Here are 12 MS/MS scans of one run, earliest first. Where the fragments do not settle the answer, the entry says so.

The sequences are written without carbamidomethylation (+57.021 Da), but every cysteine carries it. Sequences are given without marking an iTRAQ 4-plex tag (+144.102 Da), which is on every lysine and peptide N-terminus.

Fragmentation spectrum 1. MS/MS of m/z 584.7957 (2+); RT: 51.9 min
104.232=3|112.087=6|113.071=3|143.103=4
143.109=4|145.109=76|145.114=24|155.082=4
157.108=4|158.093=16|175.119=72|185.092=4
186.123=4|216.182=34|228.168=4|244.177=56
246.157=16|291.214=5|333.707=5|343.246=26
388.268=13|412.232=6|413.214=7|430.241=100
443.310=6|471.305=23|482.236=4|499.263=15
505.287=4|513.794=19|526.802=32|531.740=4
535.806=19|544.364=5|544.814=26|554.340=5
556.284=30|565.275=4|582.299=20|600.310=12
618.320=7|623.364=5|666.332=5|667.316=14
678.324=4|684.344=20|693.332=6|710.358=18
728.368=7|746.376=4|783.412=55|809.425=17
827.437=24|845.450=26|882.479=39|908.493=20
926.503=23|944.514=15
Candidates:
1. VVQTS[Phospho]PSAR (confidence 98%)
Modifications: phosphorylation on S5
Order taken from the database: T4-S5, P6-S7
Peak labels:
112.087,R-NH3 immonium
145.109,whole tag
157.108,y1-H2O
158.093,y1-NH3
175.119,y1
185.092,internal-PS
216.182,a1
244.177,b1
246.157,y2
343.246,b2
412.232,y4-H2O
413.214,y4-NH3
430.241,y4
443.310,a3
471.305,b3
499.263,y5-H3PO4
535.806,parent-H3PO4++
554.340,b4-H2O
600.310,y6-H3PO4
728.368,y7-H3PO4
827.437,y8-H3PO4

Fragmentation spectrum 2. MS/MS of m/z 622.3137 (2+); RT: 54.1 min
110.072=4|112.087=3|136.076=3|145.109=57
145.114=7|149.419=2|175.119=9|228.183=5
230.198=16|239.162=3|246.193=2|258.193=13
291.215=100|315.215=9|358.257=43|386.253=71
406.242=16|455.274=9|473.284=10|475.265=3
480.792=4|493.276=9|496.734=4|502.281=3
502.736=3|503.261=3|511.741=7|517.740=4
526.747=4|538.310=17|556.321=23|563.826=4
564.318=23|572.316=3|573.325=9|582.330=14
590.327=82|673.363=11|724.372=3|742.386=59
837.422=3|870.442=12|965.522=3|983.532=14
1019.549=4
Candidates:
1. LGAST[Phospho]PSDK (confidence 98%)
Modifications: phosphorylation on T5
Order taken from the database: none
Peak labels:
145.109,whole tag
230.198,a1
258.193,b1
291.215,y1
315.215,b2
358.257,a3
386.253,b3
406.242,y2
455.274,b4-H2O
473.284,b4
475.265,y3-H2O
493.276,y3
556.321,b5-H3PO4
572.316,y4-H2O
573.325,parent-H3PO4++
590.327,y4
673.363,y5-H3PO4

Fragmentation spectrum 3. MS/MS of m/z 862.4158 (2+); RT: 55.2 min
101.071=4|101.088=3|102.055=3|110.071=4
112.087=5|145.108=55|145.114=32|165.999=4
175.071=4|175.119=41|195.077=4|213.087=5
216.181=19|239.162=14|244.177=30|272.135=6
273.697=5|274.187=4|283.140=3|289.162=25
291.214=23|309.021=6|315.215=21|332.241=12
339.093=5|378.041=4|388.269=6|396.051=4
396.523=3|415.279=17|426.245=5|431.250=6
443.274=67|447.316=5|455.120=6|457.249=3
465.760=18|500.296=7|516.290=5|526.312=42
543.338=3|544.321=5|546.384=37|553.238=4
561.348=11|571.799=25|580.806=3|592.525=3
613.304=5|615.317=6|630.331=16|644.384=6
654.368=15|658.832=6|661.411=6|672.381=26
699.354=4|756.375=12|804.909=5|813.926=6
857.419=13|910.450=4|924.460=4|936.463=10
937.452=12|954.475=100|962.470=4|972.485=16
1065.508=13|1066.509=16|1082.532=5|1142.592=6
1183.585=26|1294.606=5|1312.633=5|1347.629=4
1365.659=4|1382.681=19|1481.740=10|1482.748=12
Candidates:
1. VAQTQPTGS[Phospho]NNINR (confidence 98%)
Modifications: phosphorylation on S9
Order taken from the database: P6-S9, N11-I12
Peak labels:
101.071,Q immonium
112.087,R-NH3 immonium
145.108,whole tag
175.119,y1
216.181,a1
244.177,b1
272.135,y2-NH3
289.162,y2
315.215,b2
415.279,a3
426.245,b3-NH3
443.274,b3
516.290,y4
526.312,b4-H2O
544.321,b4
613.304,y5-NH3
630.331,y5
644.384,a5
654.368,b5-H2O
672.381,b5
699.354,y6-H3PO4
756.375,y7-H3PO4
857.419,y8-H3PO4
954.475,y9-H3PO4
1082.532,y10-H3PO4
1183.585,y11-H3PO4
1382.681,y13-H3PO4

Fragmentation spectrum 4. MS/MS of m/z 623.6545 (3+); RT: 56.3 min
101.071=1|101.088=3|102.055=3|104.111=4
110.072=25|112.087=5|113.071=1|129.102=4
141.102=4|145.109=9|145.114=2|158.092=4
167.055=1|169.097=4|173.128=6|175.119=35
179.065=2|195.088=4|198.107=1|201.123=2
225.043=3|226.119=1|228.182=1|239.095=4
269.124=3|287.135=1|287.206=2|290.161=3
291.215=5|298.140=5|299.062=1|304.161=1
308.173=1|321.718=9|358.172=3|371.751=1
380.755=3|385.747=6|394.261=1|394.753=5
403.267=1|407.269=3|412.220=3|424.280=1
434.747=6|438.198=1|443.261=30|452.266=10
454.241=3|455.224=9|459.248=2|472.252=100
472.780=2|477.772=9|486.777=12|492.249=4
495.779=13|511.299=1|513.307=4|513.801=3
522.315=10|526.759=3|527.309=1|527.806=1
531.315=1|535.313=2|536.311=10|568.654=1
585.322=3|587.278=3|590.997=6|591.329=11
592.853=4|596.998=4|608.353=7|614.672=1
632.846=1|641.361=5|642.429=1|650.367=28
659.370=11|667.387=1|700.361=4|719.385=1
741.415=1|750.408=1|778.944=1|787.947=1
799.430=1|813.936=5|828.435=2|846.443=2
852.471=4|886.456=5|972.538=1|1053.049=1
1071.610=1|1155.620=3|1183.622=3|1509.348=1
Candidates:
1. RKS[Phospho]QDSVLDPAER (confidence 99%)
Modifications: phosphorylation on S3
Order taken from the database: R1-K2, S3-D5, P10-A11
Peak labels:
101.071,Q immonium
102.055,E immonium
112.087,R-NH3 immonium
141.102,internal-PA-CO
145.109,whole tag
158.092,y1-NH3
169.097,internal-PA
175.119,y1
287.135,y2-NH3
287.206,b2++
298.140,internal-PAE
304.161,y2
321.718,b3-H3PO4++
358.172,y3-NH3
385.747,b4-H3PO4++
443.261,b5-H3PO4++
454.241,y4-H2O
455.224,y4-NH3
472.252,y4
486.777,b6-H3PO4++
492.249,b5++
526.759,b6-H2O++
536.311,b7-H3PO4++
587.278,y5
590.997,parent-H3PO4+++
591.329,parent-H3PO4+++ M+1
592.853,b8-H3PO4++
642.429,b3-H3PO4
650.367,b9-H3PO4++
700.361,y6
799.430,y7
886.456,y8
972.538,b6-H3PO4
1071.610,b7-H3PO4

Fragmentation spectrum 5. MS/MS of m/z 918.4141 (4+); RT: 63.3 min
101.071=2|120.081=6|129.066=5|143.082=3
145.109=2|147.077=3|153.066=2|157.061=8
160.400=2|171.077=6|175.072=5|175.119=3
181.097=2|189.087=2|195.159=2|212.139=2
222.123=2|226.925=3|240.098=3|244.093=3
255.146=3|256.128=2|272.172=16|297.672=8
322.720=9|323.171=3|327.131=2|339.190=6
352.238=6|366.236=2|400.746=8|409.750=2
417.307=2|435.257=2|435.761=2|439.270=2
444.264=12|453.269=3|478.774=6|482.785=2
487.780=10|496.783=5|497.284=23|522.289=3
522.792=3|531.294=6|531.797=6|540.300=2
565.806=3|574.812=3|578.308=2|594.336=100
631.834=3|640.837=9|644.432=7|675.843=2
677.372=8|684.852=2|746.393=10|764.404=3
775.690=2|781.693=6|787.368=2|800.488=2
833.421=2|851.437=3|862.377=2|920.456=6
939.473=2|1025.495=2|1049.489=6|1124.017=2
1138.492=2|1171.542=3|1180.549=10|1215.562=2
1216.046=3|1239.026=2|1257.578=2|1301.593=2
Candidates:
1. KLNSSSSSSNSSNEREDFDSTSSSST[Phospho]PPQPR (confidence 95%)
Modifications: phosphorylation on T26
Order taken from the database: L2-N3, S9-N10, S11-D17, F18-D19, S20-S24, S25-T26, P28-Q29
Peak labels:
101.071,Q immonium
120.081,F immonium
145.109,whole tag
147.077,internal-SS-CO
157.061,internal-SS-H2O
171.077,internal-ST-H2O
175.072,internal-SS
175.119,y1
189.087,internal-ST
244.093,internal-NE
255.146,y2-NH3
272.172,y2
297.672,y5++
322.720,b3++
323.171,internal-PPQ
339.190,y6-H3PO4++
366.236,b4++
400.746,b5-H2O++
409.750,b5++
417.307,b1
444.264,b6-H2O++
453.269,b6++
487.780,b7-H2O++
496.783,b7++
497.284,y4
531.294,b8-H2O++
531.797,b8-H2O++ M+1
540.300,b8++
574.812,b9-H2O++
594.336,y5
631.834,b10-H2O++
640.837,b10++
644.432,b3
675.843,b11-NH3++
677.372,y6-H3PO4
764.404,y7-H3PO4
787.368,b19+++
800.488,b5-H2O
851.437,y8-H3PO4
862.377,y7
1025.495,y10-H3PO4
1049.489,b17++
1171.542,b19-H2O++
1180.549,b19++

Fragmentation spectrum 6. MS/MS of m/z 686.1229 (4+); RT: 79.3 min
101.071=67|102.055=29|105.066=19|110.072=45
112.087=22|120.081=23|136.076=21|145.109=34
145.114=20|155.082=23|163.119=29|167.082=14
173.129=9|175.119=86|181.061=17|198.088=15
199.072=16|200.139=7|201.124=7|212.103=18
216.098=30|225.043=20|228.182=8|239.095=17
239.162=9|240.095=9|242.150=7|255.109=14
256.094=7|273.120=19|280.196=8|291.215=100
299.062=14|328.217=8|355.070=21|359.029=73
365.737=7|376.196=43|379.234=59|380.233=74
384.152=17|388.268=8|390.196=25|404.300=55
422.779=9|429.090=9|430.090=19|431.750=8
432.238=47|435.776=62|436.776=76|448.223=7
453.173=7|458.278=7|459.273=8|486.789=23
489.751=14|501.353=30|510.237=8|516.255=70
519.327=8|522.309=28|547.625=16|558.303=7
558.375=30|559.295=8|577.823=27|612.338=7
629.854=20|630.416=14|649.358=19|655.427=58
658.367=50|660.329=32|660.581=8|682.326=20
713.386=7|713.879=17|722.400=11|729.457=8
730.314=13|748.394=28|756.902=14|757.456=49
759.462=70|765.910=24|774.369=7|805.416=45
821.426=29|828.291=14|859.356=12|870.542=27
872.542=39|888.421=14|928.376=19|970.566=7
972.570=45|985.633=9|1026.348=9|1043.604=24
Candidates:
1. KAAAELLQSQGSQAGGSQT[Phospho]LKR (confidence 55%)
2. KAAAELLQSQGSQAGGS[Phospho]QTLKR (confidence 40%)
These differ only in where the modification sits.
Peak labels (best match):
101.071,Q immonium
102.055,E immonium
112.087,R-NH3 immonium
145.109,whole tag
175.119,y1
255.109,internal-SQG-H2O
273.120,internal-SQG
280.196,b3++
380.233,b5++
436.776,b6++
458.278,y7-H3PO4++
486.789,y8-H3PO4++
522.309,y9-H3PO4++
629.854,y11-H3PO4++
630.416,b4
658.367,y12-H3PO4++
722.400,y13-H3PO4++
759.462,b5
765.910,y14-H3PO4++
872.542,b6
972.570,y8-H3PO4
985.633,b7
1043.604,y9-H3PO4

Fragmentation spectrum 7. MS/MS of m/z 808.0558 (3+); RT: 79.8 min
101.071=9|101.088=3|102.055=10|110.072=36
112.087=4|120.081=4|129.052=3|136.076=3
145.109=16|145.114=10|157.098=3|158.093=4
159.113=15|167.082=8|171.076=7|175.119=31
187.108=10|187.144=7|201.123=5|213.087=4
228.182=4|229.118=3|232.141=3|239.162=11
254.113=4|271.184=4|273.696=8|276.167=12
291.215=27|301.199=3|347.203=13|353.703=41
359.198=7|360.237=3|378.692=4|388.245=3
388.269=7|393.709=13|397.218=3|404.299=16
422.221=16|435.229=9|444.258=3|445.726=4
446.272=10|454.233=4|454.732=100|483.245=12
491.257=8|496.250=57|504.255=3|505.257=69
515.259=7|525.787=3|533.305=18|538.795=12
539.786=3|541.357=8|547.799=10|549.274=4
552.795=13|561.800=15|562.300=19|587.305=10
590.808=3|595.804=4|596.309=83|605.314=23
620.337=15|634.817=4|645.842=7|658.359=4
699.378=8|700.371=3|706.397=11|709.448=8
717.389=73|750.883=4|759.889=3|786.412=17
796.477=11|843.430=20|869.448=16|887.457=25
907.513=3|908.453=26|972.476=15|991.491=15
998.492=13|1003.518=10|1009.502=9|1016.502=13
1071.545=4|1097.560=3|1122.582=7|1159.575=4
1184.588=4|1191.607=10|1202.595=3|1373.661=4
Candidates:
1. SKSDSDTLSVETS[Phospho]PSSVATR (confidence 99%)
Modifications: phosphorylation on S13
Order taken from the database: K2-D4, V10-S13
Peak labels:
102.055,E immonium
112.087,R-NH3 immonium
145.109,whole tag
158.093,y1-NH3
159.113,internal-SV-CO
175.119,y1
187.108,internal-SV
201.123,internal-LS
229.118,internal-VE
232.141,b1
276.167,y2
347.203,y3
353.703,b4++
359.198,y7++
360.237,internal-KS
393.709,y8-H3PO4++
397.218,b5++
445.726,b6-H2O++
446.272,y4
454.732,b6++
496.250,b7-H2O++
505.257,b7++
533.305,y5
552.795,b8-H2O++
561.800,b8++
562.300,internal-KSDS
596.309,b9-H2O++
605.314,b9++
620.337,y6
645.842,b10-H2O++
699.378,y7-H2O
706.397,b4
717.389,y7
786.412,y8-H3PO4
887.457,y9-H3PO4
908.453,b6
991.491,b7-H2O
1009.502,b7
1016.502,y10-H3PO4
1122.582,b8
1191.607,b9-H2O
1202.595,y12-H3PO4

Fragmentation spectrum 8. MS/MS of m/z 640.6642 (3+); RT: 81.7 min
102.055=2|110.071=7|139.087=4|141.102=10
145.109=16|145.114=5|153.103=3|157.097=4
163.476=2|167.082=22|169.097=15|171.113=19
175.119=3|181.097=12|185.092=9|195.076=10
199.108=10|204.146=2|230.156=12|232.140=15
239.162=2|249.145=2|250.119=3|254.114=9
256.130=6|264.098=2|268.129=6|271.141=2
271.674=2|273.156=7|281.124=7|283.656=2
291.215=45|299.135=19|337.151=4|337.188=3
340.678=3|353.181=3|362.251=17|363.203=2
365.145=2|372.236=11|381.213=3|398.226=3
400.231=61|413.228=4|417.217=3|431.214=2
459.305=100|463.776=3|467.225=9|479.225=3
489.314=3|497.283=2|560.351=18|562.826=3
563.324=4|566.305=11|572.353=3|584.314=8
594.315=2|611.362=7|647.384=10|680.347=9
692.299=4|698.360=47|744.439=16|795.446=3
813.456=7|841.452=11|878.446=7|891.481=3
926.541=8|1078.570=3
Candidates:
1. SPAPSNPTLS[Phospho]PSTPAK (confidence 99%)
Modifications: phosphorylation on S10
Order taken from the database: P2-A3, P7-S10
Peak labels:
141.102,internal-PA-CO
145.109,whole tag
157.097,internal-PS-CO
167.082,internal-PS-H2O
169.097,internal-PA
171.113,internal-PT-CO
181.097,internal-PT-H2O
185.092,internal-PS
199.108,internal-PT
204.146,a1
230.156,y3++
232.140,b1
256.130,internal-APS
271.674,y4-H2O++
281.124,internal-PSN-H2O
291.215,y1
299.135,internal-PSN
353.181,internal-PAPS
362.251,y2
372.236,a3
400.231,b3
459.305,y3
463.776,y8-H3PO4++
467.225,internal-PAPSN
497.283,b4
560.351,y4
562.826,y10-H3PO4++
566.305,b5-H2O
584.314,b5
647.384,y5
680.347,b6-H2O
698.360,b6
744.439,y6
813.456,y7-H3PO4
878.446,b8-H2O
926.541,y8-H3PO4
1078.570,b10-H3PO4

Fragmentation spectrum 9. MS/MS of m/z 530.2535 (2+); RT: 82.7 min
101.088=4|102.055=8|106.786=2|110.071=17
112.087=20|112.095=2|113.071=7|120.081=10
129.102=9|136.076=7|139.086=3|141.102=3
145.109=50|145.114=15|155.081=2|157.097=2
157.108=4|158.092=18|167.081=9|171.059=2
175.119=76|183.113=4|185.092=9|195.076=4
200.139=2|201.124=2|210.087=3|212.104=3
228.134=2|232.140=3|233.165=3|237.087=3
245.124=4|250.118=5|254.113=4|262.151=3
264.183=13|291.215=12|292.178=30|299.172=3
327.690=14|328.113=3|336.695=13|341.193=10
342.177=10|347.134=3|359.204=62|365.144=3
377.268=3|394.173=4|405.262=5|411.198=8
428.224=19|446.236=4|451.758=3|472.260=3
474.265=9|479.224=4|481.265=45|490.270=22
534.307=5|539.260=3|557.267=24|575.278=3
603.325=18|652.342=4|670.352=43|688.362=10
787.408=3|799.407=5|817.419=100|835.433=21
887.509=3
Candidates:
1. FLES[Phospho]PSR (confidence 99%)
Modifications: phosphorylation on S4
Order taken from the database: none
Peak labels:
102.055,E immonium
112.087,R-NH3 immonium
120.081,F immonium
145.109,whole tag
157.097,internal-PS-CO
157.108,y1-H2O
158.092,y1-NH3
167.081,internal-PS-H2O
175.119,y1
185.092,internal-PS
245.124,y2-NH3
262.151,y2
264.183,a1
292.178,b1
341.193,y3-H2O
342.177,y3-NH3
359.204,y3
377.268,a2
405.262,b2
428.224,y4-H3PO4
481.265,parent-H3PO4++
534.307,b3
557.267,y5-H3PO4
603.325,b4-H3PO4
670.352,y6-H3PO4
787.408,b6-H3PO4

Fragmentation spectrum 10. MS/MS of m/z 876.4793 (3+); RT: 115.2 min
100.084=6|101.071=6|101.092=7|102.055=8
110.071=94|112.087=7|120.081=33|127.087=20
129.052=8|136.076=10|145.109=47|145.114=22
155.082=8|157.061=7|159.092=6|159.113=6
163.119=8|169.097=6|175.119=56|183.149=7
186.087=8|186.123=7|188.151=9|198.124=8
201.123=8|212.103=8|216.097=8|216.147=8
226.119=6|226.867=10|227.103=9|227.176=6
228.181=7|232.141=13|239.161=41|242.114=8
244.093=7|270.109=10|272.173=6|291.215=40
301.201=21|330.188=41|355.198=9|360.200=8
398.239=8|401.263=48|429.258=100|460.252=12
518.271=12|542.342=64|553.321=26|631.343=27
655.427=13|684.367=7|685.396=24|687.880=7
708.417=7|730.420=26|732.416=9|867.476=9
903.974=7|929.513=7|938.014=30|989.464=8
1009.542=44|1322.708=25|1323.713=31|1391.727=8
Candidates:
1. ANVILPKNS[Phospho]PSGITHVIASNAR (confidence 90%)
Modifications: phosphorylation on S9
Order taken from the database: P6-S9, P10-T14, A18-S19, N20-A21
Peak labels:
110.071,H immonium
112.087,R-NH3 immonium
145.109,whole tag
175.119,y1
186.087,internal-NA
188.151,a1
216.147,b1
227.176,internal-IL
242.114,internal-PSG
330.188,b2
355.198,internal-PSGI
360.200,y3
401.263,a3
429.258,b3
518.271,y5
542.342,b4
631.343,y6
655.427,b5
730.420,y7
867.476,y8
938.014,y17-H3PO4++
1322.708,y13
1323.713,y13 M+1
1391.727,y14-H3PO4

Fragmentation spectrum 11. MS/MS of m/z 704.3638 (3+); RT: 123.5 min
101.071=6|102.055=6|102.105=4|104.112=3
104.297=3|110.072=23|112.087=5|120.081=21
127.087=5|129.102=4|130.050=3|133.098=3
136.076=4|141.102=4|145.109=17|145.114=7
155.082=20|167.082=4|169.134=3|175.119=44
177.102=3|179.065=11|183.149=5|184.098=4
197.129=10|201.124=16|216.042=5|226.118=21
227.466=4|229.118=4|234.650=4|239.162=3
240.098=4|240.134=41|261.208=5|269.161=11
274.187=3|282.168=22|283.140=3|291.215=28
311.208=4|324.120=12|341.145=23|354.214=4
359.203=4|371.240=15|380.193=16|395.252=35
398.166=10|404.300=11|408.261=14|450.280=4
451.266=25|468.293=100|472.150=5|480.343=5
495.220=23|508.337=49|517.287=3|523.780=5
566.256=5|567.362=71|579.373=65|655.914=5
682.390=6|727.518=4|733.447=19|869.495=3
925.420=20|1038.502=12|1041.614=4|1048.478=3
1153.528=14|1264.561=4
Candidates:
1. HLLAPGPQDIY[Phospho]DVPPVR (confidence 99%)
Modifications: phosphorylation on Y11
Order taken from the database: P5-G6, P7-Q8
Peak labels:
101.071,Q immonium
110.072,H immonium
112.087,R-NH3 immonium
127.087,internal-PG-CO
136.076,Y immonium
145.109,whole tag
155.082,internal-PG
169.134,internal-VP-CO
175.119,y1
197.129,internal-VP
201.124,internal-DI-CO
216.042,Y(ph) immonium
226.118,internal-PQ
229.118,internal-DI
234.650,y4++
274.187,y2
282.168,b1
283.140,internal-GPQ
341.145,internal-PQD
354.214,y3-NH3
371.240,y3
380.193,internal-PGPQ
395.252,b2
398.166,internal-GPQD
450.280,y4-H2O
451.266,y4-NH3
468.293,y4
472.150,internal-DIY[Phospho]
480.343,a3
495.220,internal-PGPQD
508.337,b3
567.362,y5
579.373,b4
682.390,y6
733.447,b6
925.420,y7
1038.502,y8
1153.528,y9
1264.561,y10-NH3

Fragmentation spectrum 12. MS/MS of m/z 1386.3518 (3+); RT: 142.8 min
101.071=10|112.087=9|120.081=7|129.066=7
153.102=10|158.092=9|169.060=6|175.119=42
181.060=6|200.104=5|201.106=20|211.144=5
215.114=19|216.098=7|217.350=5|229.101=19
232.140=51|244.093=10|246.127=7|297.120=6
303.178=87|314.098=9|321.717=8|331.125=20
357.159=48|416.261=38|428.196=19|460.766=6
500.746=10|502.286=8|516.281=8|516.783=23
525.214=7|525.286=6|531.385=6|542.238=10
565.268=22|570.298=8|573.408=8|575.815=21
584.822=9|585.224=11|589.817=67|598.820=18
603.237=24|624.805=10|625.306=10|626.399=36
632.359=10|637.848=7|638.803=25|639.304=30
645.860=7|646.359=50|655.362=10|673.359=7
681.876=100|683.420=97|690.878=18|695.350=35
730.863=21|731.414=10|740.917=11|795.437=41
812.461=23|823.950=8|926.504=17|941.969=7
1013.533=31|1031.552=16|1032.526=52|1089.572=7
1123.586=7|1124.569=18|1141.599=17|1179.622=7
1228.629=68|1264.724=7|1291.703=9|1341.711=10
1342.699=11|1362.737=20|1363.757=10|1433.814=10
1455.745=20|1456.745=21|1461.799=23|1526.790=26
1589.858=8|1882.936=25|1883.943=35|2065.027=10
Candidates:
1. KRS[Phospho]MEEFLAVQGSSQDLPMQANLSQSNEGPLLAGR (confidence 99%)
Modifications: phosphorylation on S3
Order taken from the database: K1-R2, S3-E5, V10-L17, P18-Q20, P30-L31
Peak labels:
101.071,Q immonium
112.087,R-NH3 immonium
120.081,F immonium
129.066,internal-AG
158.092,y1-NH3
175.119,y1
200.104,internal-QA
201.106,internal-PM-CO
211.144,internal-LP
215.114,y2-NH3
216.098,internal-SQ
229.101,internal-PM
232.140,y2
244.093,internal-QD
303.178,y3
321.717,b3-H3PO4++
331.125,internal-SQD
357.159,internal-PMQ
416.261,y4
428.196,internal-PMQA
500.746,b5++
516.281,b6-H3PO4++
542.238,internal-PMQAN
565.268,b6++
573.408,b2
589.817,b7-H3PO4++
626.399,y6
638.803,b7++
639.304,b7++ M+1
646.359,b8-H3PO4++
681.876,b9-H3PO4++
683.420,y7
695.350,b8++
730.863,b9++
731.414,b10-H3PO4++
795.437,y8-NH3
812.461,y8
823.950,b12-H3PO4++
926.504,y9
941.969,y18++
1013.533,y10
1031.552,b6-H3PO4
1032.526,b16-H3PO4++
1123.586,y11-H2O
1124.569,y11-NH3
1141.599,y11
1228.629,y12
1291.703,b8-H3PO4
1341.711,y13
1362.737,b9-H3PO4
1455.745,y14
1456.745,y14 M+1
1461.799,b10-H3PO4
1526.790,y15
1589.858,b11-H3PO4
1882.936,y18
1883.943,y18 M+1

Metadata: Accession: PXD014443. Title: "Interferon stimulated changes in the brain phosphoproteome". The sample was obtained from Mus musculus. Recorded for this sample: material: primary astrocytes; extract: singly phosphorylated peptides; fraction: 2. The digestion used trypsin. The instrument used was Q Exactive.